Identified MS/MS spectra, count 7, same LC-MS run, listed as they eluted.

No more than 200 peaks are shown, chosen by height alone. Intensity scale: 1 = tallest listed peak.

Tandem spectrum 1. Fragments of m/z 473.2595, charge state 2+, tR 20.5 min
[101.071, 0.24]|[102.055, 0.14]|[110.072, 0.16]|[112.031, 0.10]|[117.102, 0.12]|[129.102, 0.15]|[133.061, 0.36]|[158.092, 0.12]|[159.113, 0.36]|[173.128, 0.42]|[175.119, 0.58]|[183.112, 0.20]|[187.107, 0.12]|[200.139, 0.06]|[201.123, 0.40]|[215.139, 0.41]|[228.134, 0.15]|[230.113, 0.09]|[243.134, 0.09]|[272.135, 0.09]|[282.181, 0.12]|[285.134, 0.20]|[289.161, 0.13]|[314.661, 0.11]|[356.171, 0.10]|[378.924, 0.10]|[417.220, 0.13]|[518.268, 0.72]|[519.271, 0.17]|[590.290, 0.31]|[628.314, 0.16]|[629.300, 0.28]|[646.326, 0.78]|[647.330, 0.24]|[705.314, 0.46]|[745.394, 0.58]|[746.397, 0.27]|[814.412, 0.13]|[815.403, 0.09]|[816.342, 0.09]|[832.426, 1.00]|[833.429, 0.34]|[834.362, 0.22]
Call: ISVQTQNR
Confidence in the match: 99%
Formula: C38H68N14O14
Precursor error: +0.5 ppm
Share of listed intensity explained: 73%
Organism: Synechococcus elongatus
Neutral mass: 944.504 Da
Fragment annotation:
ion	m/z
Q immonium	101.071
y1-NH3	158.092
internal SV-CO	159.113
a2	173.128
y1	175.119
b2-H2O	183.112
internal SV	187.107
internal VQ-CO	200.139
b2	201.123
internal VQ	228.134
internal QT	230.113
y2-NH3	272.135
b3-H2O	282.181
y2	289.161
y5-H2O^2	314.661
y3	417.220
y4	518.268
y4 M+1	519.271
y5-H2O	628.314
y5-NH3	629.300
y5	646.326
y5 M+1	647.330
y6	745.394
y6 M+1	746.397
y7-H2O	814.412
y7-NH3	815.403
y7	832.426
y7 M+1	833.429

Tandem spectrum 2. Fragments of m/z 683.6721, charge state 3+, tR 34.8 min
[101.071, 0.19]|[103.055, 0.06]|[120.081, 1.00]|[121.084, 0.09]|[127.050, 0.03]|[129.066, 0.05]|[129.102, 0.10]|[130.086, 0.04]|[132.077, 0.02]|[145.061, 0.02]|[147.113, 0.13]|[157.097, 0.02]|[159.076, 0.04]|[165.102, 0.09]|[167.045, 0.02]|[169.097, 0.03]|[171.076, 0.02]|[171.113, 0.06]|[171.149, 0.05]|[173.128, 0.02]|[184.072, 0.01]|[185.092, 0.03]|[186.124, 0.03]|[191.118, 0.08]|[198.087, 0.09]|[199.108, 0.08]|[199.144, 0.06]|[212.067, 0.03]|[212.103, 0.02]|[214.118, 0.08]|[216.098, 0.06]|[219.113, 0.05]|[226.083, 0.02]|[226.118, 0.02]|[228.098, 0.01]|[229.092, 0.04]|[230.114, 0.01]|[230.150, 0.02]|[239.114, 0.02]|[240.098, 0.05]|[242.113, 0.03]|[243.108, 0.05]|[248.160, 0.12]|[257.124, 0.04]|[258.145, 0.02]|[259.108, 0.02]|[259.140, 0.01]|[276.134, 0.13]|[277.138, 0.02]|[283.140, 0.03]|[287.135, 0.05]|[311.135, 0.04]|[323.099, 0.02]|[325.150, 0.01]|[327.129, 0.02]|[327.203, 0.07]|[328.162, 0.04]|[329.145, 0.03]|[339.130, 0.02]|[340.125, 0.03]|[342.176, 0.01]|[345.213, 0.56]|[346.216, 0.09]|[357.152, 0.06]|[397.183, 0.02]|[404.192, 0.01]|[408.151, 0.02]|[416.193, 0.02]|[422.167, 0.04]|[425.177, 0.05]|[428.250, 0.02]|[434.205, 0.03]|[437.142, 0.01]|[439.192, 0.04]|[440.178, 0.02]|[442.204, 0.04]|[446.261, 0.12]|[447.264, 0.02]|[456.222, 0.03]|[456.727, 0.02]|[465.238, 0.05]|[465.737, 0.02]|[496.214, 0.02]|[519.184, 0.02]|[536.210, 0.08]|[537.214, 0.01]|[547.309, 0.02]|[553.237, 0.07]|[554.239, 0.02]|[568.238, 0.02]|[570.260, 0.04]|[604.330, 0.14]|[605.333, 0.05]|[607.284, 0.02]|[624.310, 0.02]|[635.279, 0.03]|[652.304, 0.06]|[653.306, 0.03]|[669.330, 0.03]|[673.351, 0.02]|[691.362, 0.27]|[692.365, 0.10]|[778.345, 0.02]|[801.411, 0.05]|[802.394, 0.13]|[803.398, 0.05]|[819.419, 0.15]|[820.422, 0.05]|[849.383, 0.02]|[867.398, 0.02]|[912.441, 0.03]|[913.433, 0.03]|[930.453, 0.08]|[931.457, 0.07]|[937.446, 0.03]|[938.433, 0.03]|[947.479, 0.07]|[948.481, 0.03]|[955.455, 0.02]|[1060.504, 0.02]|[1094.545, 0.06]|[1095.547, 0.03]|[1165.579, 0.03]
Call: GGVNNQVGSAAFQQSGTTPTK
Confidence in the match: 99%
Formula: C85H137N27O32
Precursor error: +1.1 ppm
Share of listed intensity explained: 80%
Organism: Synechococcus sp.
Neutral mass: 2047.994 Da
Fragment annotation:
ion	m/z
Q immonium	101.071
F immonium	120.081
F immonium M+1	121.084
internal GS-H2O	127.050
y1-H2O	129.102
y1-NH3	130.086
internal GS	145.061
y1	147.113
internal GV	157.097
internal SA	159.076
internal TP-CO	171.113
a3	186.124
internal AF-CO	191.118
internal QS-H2O	198.087
internal TP	199.108
internal SAA-H2O	212.103
b3	214.118
internal QS	216.098
internal AF	219.113
internal NN	229.092
internal SAA	230.114
y2-H2O	230.150
internal NQ	243.108
y2	248.160
internal QQ	257.124
internal FQ	276.134
internal FQ M+1	277.138
internal GSAA	287.135
b4-NH3	311.135
y3-H2O	327.203
b4	328.162
internal NQV	342.176
y3	345.213
y3 M+1	346.216
internal NNQ	357.152
internal FQQ	404.192
b5-NH3	425.177
y4-H2O	428.250
b5	442.204
y4	446.261
y4 M+1	447.264
internal VNNQ	456.222
y9-H2O^2	465.238
y9-H2O^2 M+1	465.737
y5	547.309
b6-NH3	553.237
b6-NH3 M+1	554.239
b6	570.260
y6	604.330
y6 M+1	605.333
b7-NH3	652.304
b7-NH3 M+1	653.306
b7	669.330
y7-H2O	673.351
y7	691.362
y7 M+1	692.365
y8-H2O	801.411
y8-NH3	802.394
y8-NH3 M+1	803.398
y8	819.419
y8 M+1	820.422
b10-NH3	867.398
y9-NH3	930.453
y9-NH3 M+1	931.457
b11-H2O	937.446
b11-NH3	938.433
y9	947.479
y9 M+1	948.481
b11	955.455
y10	1094.545
y10 M+1	1095.547
y11	1165.579

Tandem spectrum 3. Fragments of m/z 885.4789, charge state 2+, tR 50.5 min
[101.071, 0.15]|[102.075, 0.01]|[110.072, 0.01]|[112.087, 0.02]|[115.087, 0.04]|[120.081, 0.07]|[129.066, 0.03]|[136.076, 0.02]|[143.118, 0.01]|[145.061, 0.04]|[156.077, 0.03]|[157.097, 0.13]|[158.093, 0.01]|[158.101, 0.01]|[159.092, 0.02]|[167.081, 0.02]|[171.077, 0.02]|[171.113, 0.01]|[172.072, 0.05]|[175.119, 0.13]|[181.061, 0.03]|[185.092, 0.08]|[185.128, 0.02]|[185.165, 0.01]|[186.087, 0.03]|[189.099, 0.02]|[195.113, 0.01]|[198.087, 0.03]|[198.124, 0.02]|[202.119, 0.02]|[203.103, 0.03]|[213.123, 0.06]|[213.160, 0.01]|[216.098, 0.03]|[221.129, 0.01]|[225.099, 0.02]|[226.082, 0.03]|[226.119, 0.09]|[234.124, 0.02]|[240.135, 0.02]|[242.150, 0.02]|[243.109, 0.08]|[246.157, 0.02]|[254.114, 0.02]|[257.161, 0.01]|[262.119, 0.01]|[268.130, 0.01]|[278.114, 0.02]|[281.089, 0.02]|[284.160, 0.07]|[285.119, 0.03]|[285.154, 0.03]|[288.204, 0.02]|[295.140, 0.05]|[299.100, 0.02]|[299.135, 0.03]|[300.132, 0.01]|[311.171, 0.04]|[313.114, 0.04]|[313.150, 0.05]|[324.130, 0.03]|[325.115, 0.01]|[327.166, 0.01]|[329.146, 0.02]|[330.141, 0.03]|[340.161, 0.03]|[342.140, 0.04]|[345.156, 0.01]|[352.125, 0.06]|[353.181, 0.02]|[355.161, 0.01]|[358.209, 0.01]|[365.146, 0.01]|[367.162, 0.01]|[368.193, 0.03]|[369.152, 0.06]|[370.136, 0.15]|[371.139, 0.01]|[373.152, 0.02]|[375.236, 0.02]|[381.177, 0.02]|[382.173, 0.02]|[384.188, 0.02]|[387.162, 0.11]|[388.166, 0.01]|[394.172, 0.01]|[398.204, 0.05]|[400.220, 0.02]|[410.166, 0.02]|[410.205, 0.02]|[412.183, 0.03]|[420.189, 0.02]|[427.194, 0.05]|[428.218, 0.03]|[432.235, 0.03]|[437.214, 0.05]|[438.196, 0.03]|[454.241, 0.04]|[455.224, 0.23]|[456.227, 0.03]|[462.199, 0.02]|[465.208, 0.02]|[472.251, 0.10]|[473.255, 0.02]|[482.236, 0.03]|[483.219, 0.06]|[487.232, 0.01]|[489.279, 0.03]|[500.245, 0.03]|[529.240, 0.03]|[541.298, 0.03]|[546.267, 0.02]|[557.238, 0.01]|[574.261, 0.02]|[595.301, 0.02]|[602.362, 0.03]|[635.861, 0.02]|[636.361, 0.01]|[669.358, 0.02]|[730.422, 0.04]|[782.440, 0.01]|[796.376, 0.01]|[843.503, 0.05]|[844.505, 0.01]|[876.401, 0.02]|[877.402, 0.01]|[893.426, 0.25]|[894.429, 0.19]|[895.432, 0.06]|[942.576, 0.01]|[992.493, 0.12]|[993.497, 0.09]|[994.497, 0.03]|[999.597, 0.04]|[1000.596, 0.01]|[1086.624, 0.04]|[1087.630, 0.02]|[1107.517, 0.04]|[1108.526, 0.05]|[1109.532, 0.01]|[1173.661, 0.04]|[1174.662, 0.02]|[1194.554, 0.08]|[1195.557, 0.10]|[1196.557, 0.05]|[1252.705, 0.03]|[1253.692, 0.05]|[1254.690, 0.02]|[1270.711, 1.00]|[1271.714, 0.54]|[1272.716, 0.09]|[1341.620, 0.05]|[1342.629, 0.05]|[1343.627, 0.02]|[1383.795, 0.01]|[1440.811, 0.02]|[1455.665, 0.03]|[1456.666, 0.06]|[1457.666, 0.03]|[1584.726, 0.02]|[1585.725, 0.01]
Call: SGANGIPSSGVIQINSIR
Confidence in the match: 99%
Formula: C74H128N24O26
Precursor error: +0.0 ppm
Share of listed intensity explained: 46%
Neutral mass: 1768.943 Da
Fragment annotation:
ion	m/z
Q immonium	101.071
Q immonium M+1	102.075
R-NH3 immonium	112.087
b2	145.061
y1-NH3	158.093
y1	175.119
b3-H2O	198.087
b3	216.098
internal GAN	243.109
internal NGI	285.154
y2	288.204
internal GANG	300.132
b4-NH3	313.114
internal PSSG	329.146
b4	330.141
y3-NH3	358.209
b5-H2O	369.152
b5-NH3	370.136
b5-NH3 M+1	371.139
y3	375.236
b5	387.162
b5 M+1	388.166
y4-NH3	472.251
y4-NH3 M+1	473.255
b6-H2O	482.236
b6-NH3	483.219
y4	489.279
b6	500.245
internal PSSGVI	541.298
y5	602.362
y12^2	635.861
y12^2 M+1	636.361
y6	730.422
y7	843.503
y7 M+1	844.505
y8	942.576
y9	999.597
y9 M+1	1000.596
y10	1086.624
y10 M+1	1087.630
y11	1173.661
y11 M+1	1174.662
y12-H2O	1252.705
y12-NH3	1253.692
y12-NH3 M+1	1254.690
y12	1270.711
y12 M+1	1271.714
y12 M+2	1272.716
y13	1383.795
y14	1440.811
Another precursor seems to contribute: SPQNFSDVPSNYWAR, charge 2, m/z 884.40; its peaks: b2 185.092, y2 246.157, b3 313.150, b4 427.194, y3 432.235, b5 574.261, y4 595.301, y6 796.376, y7 893.426, y8 992.493, y9 1107.517, y10 1194.554, y11 1341.620, y12 1455.665

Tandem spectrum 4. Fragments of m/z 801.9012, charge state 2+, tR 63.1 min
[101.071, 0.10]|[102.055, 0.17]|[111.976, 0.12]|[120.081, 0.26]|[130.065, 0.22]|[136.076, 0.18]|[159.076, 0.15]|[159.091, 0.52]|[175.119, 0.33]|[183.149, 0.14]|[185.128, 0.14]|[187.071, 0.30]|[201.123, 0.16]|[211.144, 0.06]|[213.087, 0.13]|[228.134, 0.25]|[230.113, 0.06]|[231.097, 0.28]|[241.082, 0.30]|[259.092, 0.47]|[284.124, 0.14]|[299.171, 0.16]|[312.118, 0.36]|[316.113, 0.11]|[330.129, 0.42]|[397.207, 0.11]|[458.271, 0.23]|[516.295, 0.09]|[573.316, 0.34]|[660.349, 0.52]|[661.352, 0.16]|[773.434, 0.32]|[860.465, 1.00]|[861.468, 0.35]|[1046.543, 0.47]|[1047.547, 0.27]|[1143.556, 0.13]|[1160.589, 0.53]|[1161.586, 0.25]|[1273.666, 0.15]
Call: EEALNWSLSGPMLR
Confidence in the match: 99%
Formula: C70H111N19O22S
Precursor error: +0.4 ppm
Share of listed intensity explained: 78%
Organism: Synechococcus elongatus
Neutral mass: 1601.788 Da
Fragment annotation:
ion	m/z
a1	102.055
W immonium	159.091
y1	175.119
internal AL	185.128
internal SL	201.123
internal LN	228.134
a2	231.097
b2-H2O	241.082
b2	259.092
internal ALN	299.171
b3-H2O	312.118
b3	330.129
y4	516.295
y5	573.316
y6	660.349
y6 M+1	661.352
y7	773.434
y8	860.465
y8 M+1	861.468
y9	1046.543
y9 M+1	1047.547
y10-NH3	1143.556
y10	1160.589
y10 M+1	1161.586
y11	1273.666

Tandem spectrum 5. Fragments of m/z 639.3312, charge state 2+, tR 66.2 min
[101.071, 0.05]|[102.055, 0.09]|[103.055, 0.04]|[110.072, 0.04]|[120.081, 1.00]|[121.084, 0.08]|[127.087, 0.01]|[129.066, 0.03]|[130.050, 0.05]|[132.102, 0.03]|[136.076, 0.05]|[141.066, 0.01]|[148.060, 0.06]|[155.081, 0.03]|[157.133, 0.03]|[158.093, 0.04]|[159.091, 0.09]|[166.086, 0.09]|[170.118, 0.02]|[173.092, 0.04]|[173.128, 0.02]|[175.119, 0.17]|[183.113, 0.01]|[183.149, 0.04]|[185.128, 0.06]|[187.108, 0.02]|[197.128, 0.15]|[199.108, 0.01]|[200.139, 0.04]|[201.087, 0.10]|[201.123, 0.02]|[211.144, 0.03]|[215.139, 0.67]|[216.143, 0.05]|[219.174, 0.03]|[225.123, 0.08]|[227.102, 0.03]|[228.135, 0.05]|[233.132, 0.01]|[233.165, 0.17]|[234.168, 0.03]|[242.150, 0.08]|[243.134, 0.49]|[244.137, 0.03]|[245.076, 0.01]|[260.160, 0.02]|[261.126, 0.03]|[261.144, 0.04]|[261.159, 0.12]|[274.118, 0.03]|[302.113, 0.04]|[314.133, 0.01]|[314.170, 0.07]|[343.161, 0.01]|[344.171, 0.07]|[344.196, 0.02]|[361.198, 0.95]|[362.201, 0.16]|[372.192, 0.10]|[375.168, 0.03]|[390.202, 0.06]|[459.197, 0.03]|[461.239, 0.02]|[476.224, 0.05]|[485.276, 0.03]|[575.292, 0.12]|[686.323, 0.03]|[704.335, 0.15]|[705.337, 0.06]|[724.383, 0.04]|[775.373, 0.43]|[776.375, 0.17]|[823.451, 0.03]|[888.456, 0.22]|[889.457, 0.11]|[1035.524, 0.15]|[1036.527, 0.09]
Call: ELFLAEVDWR
Confidence in the match: 99%
Formula: C60H88N14O17
Precursor error: +2.1 ppm
Share of listed intensity explained: 83%
Organism: Synechococcus elongatus
Neutral mass: 1276.648 Da
Fragment annotation:
ion	m/z
a1	102.055
F immonium	120.081
F immonium M+1	121.084
internal LA-CO	157.133
y1-NH3	158.093
W immonium	159.091
internal AE-CO	173.092
y1	175.119
internal LA	185.128
internal AE	201.087
a2	215.139
a2 M+1	216.143
b2-H2O	225.123
internal LF-CO	233.165
internal LF-CO M+1	234.168
b2	243.134
b2 M+1	244.137
internal LF	261.159
internal DW-CO	274.118
internal DW	302.113
internal LAE	314.170
y2-NH3	344.171
y2	361.198
y2 M+1	362.201
b3-H2O	372.192
b3	390.202
y3-NH3	459.197
internal FLAE	461.239
y3	476.224
b4-H2O	485.276
y4	575.292
y5-H2O	686.323
y5	704.335
y5 M+1	705.337
y6	775.373
y6 M+1	776.375
y7	888.456
y7 M+1	889.457
y8	1035.524
y8 M+1	1036.527

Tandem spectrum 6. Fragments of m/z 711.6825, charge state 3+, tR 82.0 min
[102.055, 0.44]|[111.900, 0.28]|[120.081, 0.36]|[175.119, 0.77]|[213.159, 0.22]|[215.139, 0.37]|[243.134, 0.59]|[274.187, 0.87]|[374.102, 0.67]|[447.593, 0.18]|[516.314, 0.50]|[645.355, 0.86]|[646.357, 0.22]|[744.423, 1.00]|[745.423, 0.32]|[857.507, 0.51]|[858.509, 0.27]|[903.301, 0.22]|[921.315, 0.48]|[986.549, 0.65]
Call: EDM(+15.99)VDDAELLELVELEVR
Confidence in the match: 90%
Formula: C90H149N21O36S
Precursor error: +2.9 ppm
Share of listed intensity explained: 92%
Organism: Synechococcus elongatus
Neutral mass: 2132.026 Da
Fragment annotation:
ion	m/z
a1	102.055
y1	175.119
internal LV	213.159
internal EL-CO	215.139
internal EL	243.134
y2	274.187
b3-H2O	374.102
y4	516.314
y5	645.355
y5 M+1	646.357
y6	744.423
y6 M+1	745.423
y7	857.507
y7 M+1	858.509
b8-H2O	903.301
b8	921.315
y8	986.549

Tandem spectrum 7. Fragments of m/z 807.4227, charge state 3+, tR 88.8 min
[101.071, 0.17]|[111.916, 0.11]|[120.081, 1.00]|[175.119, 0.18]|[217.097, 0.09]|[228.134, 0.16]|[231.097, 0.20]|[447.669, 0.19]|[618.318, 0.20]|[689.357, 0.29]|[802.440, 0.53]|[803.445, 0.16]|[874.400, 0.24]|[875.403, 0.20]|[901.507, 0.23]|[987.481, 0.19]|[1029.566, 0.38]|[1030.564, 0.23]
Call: QPSQFSAQIFSAVQVIAESLNR
Confidence in the match: 90%
Formula: C107H170N30O34
Precursor error: -1.4 ppm
Share of listed intensity explained: 87%
Organism: Synechococcus elongatus
Neutral mass: 2419.246 Da
Fragment annotation:
ion	m/z
a1	101.071
F immonium	120.081
y1	175.119
internal VQ	228.134
y5	618.318
y6	689.357
y7	802.440
y7 M+1	803.445
b8	874.400
b8 M+1	875.403
y8	901.507
b9	987.481
y9	1029.566
y9 M+1	1030.564

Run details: The sample comes from Synechococcus elongatus PCC 7942 = FACHB-805. Sample conditions: strain: PCC 7942; material: isolated thylakoid membranes; genotype: wild type; medium: BG11; treatment: growth light (40 µmol photons m-2 s-1); time: 14 days. Proteins were digested with trypsin. MS used: Q Exactive.